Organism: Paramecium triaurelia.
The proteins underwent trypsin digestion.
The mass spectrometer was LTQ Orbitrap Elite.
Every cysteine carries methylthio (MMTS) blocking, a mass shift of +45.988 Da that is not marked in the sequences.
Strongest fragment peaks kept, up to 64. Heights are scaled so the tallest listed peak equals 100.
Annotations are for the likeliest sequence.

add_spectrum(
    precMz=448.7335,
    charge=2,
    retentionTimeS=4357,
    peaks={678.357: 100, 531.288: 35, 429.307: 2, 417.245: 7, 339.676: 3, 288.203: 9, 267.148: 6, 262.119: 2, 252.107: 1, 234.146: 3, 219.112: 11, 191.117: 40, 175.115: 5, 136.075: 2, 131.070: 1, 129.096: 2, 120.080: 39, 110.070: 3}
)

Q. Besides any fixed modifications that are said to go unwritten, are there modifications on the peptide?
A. The answer is no.

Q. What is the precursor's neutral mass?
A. Neutral mass: 895.452 Da; formula: (m/z − 1.00728) × 2.

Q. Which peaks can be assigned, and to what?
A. 288.203 (y2 +LR); 417.245 (y3 +E); 531.288 (y4 +N); 678.357 (y5 +F); 339.676 (y5++); 219.112 (b2 +AF); 191.117 (a2); 262.119 (int(FN)); 120.080 (F immonium)

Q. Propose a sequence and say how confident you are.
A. AFFNELR (near certain, 98%)

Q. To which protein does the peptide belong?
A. Actin (POCTA_138.1.T0200198, A0A8S1T6E2, Paramecium octaurelia), residues 89 to 95 (other genes whose proteins hold it: 7).

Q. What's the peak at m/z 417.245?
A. Identity of m/z 417.245: y3 - the last 3 residues (ELR), charge 1+.

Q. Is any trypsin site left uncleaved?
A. Zero.